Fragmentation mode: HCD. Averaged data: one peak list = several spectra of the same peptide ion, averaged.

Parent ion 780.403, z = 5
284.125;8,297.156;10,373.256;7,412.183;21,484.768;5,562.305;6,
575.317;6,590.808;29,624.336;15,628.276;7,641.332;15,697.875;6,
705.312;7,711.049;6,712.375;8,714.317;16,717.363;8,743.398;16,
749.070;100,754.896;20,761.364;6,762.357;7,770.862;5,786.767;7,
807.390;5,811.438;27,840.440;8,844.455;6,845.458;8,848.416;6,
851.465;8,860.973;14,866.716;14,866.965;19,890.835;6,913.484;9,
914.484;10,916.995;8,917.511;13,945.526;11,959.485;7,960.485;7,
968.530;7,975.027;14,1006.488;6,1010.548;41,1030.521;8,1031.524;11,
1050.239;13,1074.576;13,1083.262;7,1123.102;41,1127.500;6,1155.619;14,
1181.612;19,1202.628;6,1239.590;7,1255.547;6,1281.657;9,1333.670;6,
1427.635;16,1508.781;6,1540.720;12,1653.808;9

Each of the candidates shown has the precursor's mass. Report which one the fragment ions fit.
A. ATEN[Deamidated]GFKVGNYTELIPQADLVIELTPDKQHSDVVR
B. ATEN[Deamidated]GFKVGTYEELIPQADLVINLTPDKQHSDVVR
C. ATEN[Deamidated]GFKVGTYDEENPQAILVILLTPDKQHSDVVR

Answer: B
The b and y ions that match come to 12 for A, 28 for B and 12 for C.

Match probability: 99%
Interpreted peaks:
- 284.125: b3-18
- 297.156: int(PQA)
- 373.256: y3
- 412.183: int(PQAD)
- 484.768: y8^2+
- 575.317: y5
- 590.808: y10^2+
- 624.336: int(PQADLV)
- 641.332: y11^2+
- 697.875: y12^2+
- 705.312: b13-18^2+
- 712.375: y6
- 714.317: b13^2+
- 749.070: y20^3+
- 754.896: y13^2+
- 762.357: b14-17^2+
- 770.862: b14^2+
- 786.767: y21^3+
- 811.438: y14^2+
- 840.440: y7
- 848.416: b8
- 860.973: y15^2+
- 917.511: y16^2+
- 968.530: y8
- 975.027: y17^2+
- 1006.488: b10
- 1010.548: y18^2+
- 1074.576: y19^2+
- 1123.102: y20^2+
- 1281.657: y11
- 1427.635: b13
- 1508.781: y13
- 1540.720: b14
- 1653.808: b15